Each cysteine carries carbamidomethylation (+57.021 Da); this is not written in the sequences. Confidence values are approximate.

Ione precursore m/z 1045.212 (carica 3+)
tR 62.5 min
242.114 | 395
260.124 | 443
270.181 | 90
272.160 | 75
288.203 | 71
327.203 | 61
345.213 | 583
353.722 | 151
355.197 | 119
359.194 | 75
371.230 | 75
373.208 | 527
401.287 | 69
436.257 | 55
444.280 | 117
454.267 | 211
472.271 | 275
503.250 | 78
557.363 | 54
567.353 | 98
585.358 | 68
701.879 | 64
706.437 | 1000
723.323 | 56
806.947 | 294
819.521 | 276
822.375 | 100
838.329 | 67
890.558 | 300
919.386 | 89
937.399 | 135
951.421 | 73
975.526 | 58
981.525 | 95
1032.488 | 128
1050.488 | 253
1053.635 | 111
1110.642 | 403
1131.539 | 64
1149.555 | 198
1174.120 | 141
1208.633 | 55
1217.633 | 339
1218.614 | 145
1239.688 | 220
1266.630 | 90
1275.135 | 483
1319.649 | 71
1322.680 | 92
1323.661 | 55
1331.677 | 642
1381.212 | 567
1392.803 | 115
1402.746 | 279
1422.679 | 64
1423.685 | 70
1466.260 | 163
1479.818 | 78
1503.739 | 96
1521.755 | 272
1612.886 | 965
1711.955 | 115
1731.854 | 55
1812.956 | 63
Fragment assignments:
m/z 288.203: y2
m/z 401.287: y3
m/z 706.437: y6
m/z 353.722: y6(2+)
m/z 819.521: y7
m/z 890.558: y8
m/z 1110.642: y10
m/z 1239.688: y11
m/z 1402.746: y12
m/z 701.879: y12(2+)
m/z 1612.886: y14
m/z 806.947: y14(2+)
m/z 1711.955: y15
m/z 975.526: y17(2+)
m/z 1174.120: y22(2+)
m/z 1217.633: y23(2+)
m/z 1275.135: y24(2+)
m/z 1381.212: y26(2+)
m/z 1466.260: y28(2+)
m/z 260.124: b3
m/z 373.208: b4
m/z 585.358: b6
m/z 1422.679: b15
m/z 1521.755: b16
m/z 1208.633: y23-H2O(2+)
m/z 1266.630: y24-NH3(2+)
m/z 242.114: b3-H2O
m/z 355.197: b4-H2O
m/z 454.267: b5-H2O
m/z 567.353: b6-H2O
m/z 1503.739: b16-H2O
m/z 345.213: a4
m/z 557.363: a6
m/z 270.181: internal GIV
m/z 272.160: internal TGI
m/z 371.230: internal TGIV
m/z 503.250: internal PIYE
m/z 1423.685: b15 iso1
Assignment: TTGIVLDSGD(-18.01)GVSHTVPIYEGYALPHAILR, probability 75% or TTGIVLDSGDGVSHT(-18.01)VPIYEGYALPHAILR, probability 5%
Positional isomers that this scan does not fully resolve.
Neutral mass: 3132.614 Da

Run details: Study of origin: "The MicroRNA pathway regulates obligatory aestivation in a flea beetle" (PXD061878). organism=Psylliodes chrysocephalus. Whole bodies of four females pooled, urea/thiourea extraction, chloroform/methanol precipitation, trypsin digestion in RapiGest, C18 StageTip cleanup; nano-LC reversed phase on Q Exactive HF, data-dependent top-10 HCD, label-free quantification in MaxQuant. Conditions of this sample: material: whole body, adult females (pool of 4). Proteins were digested with trypsin. MS/MS fragmentation: HCD.